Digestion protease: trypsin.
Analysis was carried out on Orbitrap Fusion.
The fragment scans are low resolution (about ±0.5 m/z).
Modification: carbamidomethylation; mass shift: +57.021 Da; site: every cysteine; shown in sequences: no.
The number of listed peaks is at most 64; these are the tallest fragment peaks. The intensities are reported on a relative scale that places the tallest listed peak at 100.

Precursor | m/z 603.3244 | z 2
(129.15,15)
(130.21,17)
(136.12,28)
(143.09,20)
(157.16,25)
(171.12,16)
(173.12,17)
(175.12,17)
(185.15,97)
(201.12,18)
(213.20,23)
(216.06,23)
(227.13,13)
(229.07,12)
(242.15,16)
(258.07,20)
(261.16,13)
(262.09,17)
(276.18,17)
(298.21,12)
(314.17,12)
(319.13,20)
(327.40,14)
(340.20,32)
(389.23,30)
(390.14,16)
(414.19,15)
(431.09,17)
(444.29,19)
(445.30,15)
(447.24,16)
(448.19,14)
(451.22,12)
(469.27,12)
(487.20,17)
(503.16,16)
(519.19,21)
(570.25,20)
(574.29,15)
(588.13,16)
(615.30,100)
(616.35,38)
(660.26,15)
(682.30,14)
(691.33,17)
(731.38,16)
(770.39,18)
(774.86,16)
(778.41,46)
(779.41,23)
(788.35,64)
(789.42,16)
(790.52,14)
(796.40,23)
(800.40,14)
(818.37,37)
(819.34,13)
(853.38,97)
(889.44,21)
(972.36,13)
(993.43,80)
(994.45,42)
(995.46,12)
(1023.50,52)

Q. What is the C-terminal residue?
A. It is lysine (K).

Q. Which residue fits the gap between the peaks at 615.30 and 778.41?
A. Difference 163.11, in line with tyrosine (Y) (residue mass 163.06).

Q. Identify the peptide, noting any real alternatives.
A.
1. VISQYPELEK: 98%

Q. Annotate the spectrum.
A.
- 129.15: y1-18
- 136.12: immonium Y
- 185.15: a2
- 213.20: b2
- 276.18: y2
- 389.23: y3
- 574.29: b5-17
- 615.30: y5
- 616.35: y5 isotope
- 778.41: y6
- 779.41: y6 isotope
- 800.40: b7-17
- 889.44: y7-17
- 993.43: y8
- 994.45: y8 isotope

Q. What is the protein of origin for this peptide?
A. Molybdopterin synthase sulfur carrier subunit (Tery_4347, Q10WN5), residues 42 to 51.

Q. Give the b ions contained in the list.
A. b2.